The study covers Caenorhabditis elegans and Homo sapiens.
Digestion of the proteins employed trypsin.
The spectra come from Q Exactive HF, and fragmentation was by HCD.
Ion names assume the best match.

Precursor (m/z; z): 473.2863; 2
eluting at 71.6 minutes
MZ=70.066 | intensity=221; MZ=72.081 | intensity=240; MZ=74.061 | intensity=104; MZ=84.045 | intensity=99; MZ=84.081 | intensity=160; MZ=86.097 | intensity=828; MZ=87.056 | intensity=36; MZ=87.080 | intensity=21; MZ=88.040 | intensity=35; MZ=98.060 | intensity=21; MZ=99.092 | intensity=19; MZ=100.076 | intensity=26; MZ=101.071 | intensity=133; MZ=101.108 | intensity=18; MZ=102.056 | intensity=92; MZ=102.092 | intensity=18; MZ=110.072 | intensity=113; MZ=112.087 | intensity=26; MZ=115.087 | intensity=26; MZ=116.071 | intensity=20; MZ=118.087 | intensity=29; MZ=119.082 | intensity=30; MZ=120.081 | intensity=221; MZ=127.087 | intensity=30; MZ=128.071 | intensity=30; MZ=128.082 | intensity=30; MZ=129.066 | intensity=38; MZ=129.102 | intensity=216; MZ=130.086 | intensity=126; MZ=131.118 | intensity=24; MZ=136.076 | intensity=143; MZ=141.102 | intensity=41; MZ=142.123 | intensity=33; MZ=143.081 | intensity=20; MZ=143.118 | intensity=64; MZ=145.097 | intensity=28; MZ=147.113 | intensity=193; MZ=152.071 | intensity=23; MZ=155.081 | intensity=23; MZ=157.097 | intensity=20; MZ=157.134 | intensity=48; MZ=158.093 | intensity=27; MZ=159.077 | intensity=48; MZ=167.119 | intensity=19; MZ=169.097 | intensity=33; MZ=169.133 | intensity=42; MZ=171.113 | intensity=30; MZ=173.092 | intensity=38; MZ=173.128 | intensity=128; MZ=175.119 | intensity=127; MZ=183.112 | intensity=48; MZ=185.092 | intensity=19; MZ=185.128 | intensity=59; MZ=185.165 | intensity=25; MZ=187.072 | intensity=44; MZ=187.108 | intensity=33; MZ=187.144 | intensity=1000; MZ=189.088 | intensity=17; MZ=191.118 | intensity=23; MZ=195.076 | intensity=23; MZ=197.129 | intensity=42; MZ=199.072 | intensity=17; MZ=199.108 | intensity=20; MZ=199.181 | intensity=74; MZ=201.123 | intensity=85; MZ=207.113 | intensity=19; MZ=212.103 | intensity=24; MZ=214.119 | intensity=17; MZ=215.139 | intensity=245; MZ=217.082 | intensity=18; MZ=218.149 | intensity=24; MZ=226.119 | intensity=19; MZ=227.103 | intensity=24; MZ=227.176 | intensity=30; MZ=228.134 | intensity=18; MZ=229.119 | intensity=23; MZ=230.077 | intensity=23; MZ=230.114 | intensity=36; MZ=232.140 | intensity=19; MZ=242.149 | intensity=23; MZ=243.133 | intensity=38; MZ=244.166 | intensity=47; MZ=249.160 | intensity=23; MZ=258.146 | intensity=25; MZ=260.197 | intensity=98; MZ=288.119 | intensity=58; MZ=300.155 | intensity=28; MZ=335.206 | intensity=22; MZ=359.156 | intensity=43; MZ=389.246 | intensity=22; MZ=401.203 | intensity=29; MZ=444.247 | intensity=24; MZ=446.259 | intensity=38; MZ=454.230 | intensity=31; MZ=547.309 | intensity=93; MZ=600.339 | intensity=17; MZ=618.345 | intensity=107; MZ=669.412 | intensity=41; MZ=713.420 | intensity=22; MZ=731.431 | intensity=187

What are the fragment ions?
74.06	a1
84.05	imm. E-H2O
84.08	imm. K-NH3
86.10	imm. L/I
101.11	imm. K
102.06	imm. E
129.10	y1-H2O
130.09	y1-NH3
145.10	int AT-CO
147.11	y1
155.08	int AT-H2O
157.13	int LA-CO
159.08	int TG
173.09	int AT
185.13	int LA
187.07	int GE
187.14	a2
197.13	b2-H2O
199.18	int IL-CO
212.10	int ATG-H2O
215.14	b2
227.18	int IL
230.11	int ATG
243.13	int EL
260.20	y2
288.12	int TGE
300.16	int GEL
359.16	int ATGE
401.20	int TGEL
446.26	y4
547.31	y5
600.34	y6-H2O
618.35	y6
713.42	y7-H2O
731.43	y7

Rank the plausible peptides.
  TILATGELK	99%

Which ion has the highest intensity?
The peak at m/z 187.144 is a2: the first 2 residues (TI), charge 1+, minus CO.

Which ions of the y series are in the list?
y1, y2, y4, y5, y6 and y7.

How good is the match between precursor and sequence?
Theory gives m/z 473.2844; the error is then +4.0 ppm.